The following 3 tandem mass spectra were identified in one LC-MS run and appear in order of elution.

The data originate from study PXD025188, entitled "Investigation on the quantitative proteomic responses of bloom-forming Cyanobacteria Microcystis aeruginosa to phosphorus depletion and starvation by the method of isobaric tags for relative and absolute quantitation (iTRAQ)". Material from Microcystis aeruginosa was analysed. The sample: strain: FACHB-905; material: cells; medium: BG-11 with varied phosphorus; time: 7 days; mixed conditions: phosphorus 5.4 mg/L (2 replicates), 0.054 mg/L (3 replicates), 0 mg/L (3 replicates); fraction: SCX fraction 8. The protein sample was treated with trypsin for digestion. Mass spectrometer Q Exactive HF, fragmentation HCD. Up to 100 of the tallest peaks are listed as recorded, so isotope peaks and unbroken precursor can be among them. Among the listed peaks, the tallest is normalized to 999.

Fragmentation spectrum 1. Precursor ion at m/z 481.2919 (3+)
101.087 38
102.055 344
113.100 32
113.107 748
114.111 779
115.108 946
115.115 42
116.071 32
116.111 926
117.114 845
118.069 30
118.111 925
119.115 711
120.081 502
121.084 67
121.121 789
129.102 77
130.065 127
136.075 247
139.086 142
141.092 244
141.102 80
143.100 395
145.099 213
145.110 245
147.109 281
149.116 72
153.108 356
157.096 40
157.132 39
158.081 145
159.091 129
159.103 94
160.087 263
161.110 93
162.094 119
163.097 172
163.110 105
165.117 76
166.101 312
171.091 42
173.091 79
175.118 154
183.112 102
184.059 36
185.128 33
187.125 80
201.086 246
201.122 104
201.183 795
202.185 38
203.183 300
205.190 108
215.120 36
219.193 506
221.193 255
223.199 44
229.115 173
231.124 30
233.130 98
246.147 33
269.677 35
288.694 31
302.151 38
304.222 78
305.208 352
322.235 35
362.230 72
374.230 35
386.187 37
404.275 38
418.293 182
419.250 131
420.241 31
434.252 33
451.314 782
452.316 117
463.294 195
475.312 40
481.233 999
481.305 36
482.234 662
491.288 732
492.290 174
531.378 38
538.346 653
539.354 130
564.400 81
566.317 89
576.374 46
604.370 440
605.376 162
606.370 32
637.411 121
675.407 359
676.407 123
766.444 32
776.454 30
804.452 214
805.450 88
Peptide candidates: {"[+304.2054]-WLAEVSK[+304.2054] with an M+1 precursor": 0.98}
Molecular formula: C53[13C]14H109N15[15N]2O17
Calculated mass: 1439.8598 Da
Share of listed intensity explained: 53%
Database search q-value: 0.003
Taxon: Microcystis aeruginosa
Residues whose order the peaks leave open: none
Peak identities:
| m/z | ion |
|---|---|
| 102.055 | imm. E |
| 113.107 | reporter ion |
| 114.111 | reporter ion |
| 115.108 | reporter ion |
| 115.115 | reporter ion |
| 116.111 | reporter ion |
| 117.114 | reporter ion |
| 118.111 | reporter ion |
| 119.115 | reporter ion |
| 121.121 | reporter ion |
| 159.091 | imm. W |
| 269.677 | y2++ |
| 305.208 | whole tag |
| 419.250 | y5++ |
| 451.314 | y1 |
| 452.316 | y1 isotope |
| 463.294 | a1 |
| 491.288 | b1 |
| 492.290 | b1 isotope |
| 538.346 | y2 |
| 539.354 | y2 isotope |
| 576.374 | a2 |
| 604.370 | b2 |
| 605.376 | b2 isotope |
| 637.411 | y3 |
| 675.407 | b3 |
| 676.407 | b3 isotope |
| 776.454 | a4 |
| 804.452 | b4 |
| 805.450 | b4 isotope |

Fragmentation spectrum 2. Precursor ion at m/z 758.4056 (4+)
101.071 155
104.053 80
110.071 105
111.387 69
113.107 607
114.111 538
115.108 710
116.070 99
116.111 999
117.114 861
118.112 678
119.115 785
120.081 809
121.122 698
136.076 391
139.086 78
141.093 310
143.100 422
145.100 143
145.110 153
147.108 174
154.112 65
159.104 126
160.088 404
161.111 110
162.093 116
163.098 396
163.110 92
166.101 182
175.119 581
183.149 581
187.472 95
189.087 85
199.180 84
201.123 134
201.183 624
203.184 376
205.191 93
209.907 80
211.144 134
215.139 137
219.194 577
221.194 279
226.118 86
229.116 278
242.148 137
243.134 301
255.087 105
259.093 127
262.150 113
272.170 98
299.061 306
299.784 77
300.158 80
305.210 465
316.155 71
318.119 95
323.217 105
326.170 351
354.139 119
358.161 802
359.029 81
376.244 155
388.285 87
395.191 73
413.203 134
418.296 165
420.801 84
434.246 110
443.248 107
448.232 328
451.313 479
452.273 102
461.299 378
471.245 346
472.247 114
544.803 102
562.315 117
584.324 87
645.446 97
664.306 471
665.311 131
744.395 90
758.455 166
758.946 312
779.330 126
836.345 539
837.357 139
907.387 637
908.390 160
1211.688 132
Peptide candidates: {"LEDIIQQNLVK[+304.2054]PIDSLAGDSELC[+57.0215]R": 0.90}
Molecular formula: C123[13C]7H220N35[15N]O44S
Calculated mass: 3029.6010 Da
Share of listed intensity explained: 50%
Taxon: Microcystis aeruginosa
Residues whose order the peaks leave open: L1-E2, Q6-L16, S20-E21, L22-C23
Peak identities:
| m/z | ion |
|---|---|
| 101.071 | imm. Q |
| 113.107 | reporter ion |
| 114.111 | reporter ion |
| 115.108 | reporter ion |
| 116.111 | reporter ion |
| 117.114 | reporter ion |
| 118.112 | reporter ion |
| 119.115 | reporter ion |
| 121.122 | reporter ion |
| 175.119 | y1 |
| 215.139 | a2 |
| 242.148 | internal LAG |
| 243.134 | b2 |
| 305.210 | whole tag |
| 318.119 | y2-NH3 |
| 326.170 | internal PID |
| 358.161 | b3 |
| 413.203 | internal PIDS |
| 443.248 | a4 |
| 448.232 | y3 |
| 471.245 | b4 |
| 472.247 | b4 isotope |
| 584.324 | b5 |
| 664.306 | y5 |
| 665.311 | y5 isotope |
| 779.330 | y6 |
| 836.345 | y7 |
| 907.387 | y8 |
| 908.390 | y8 isotope |

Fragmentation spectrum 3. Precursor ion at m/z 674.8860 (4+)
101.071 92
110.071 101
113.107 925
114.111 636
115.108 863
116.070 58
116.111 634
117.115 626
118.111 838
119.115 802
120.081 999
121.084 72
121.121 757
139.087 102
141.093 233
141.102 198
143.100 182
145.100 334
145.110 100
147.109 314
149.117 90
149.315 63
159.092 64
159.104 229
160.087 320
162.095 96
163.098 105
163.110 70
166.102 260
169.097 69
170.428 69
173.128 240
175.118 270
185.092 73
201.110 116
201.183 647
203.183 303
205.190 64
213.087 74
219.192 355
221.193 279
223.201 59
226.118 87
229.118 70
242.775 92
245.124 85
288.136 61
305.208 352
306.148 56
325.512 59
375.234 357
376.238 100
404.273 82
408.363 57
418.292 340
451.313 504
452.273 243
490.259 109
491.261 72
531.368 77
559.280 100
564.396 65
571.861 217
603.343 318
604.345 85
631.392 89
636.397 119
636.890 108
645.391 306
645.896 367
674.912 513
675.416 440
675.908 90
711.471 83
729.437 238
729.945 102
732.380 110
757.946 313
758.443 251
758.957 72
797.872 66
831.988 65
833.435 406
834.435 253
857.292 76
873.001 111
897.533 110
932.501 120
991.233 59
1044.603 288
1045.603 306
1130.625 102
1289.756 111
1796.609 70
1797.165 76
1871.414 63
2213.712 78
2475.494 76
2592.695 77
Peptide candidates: {"[+304.2054]-IIGRPSLTFPAGFTVTEIDISR with an M+2 precursor": 0.99}
Molecular formula: C116[13C]7H200N31[15N]O35
Calculated mass: 2693.5059 Da
Share of listed intensity explained: 49%
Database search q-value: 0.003
Taxon: Microcystis aeruginosa
Residues whose order the peaks leave open: I2-T8, P10-A11, F13-T14, I20-S21
Peak identities:
| m/z | ion |
|---|---|
| 113.107 | reporter ion |
| 114.111 | reporter ion |
| 115.108 | reporter ion |
| 116.111 | reporter ion |
| 117.115 | reporter ion |
| 118.111 | reporter ion |
| 119.115 | reporter ion |
| 121.121 | reporter ion |
| 175.118 | y1 |
| 226.118 | internal PAG |
| 245.124 | y2-NH3 |
| 375.234 | y3 |
| 376.238 | y3 isotope |
| 418.292 | b1 |
| 490.259 | y4 |
| 491.261 | y4 isotope |
| 571.861 | b8++ |
| 603.343 | y5 |
| 604.345 | y5 isotope |
| 636.397 | b9-H2O++ |
| 636.890 | b9-NH3++ |
| 645.391 | b9++ |
| 645.896 | b9++ isotope |
| 729.437 | b11++ |
| 729.945 | b11++ isotope |
| 732.380 | y6 |
| 757.946 | b12++ |
| 758.443 | b12++ isotope |
| 833.435 | y7 |
| 834.435 | y7 isotope |
| 873.001 | b14-H2O++ |
| 932.501 | y8 |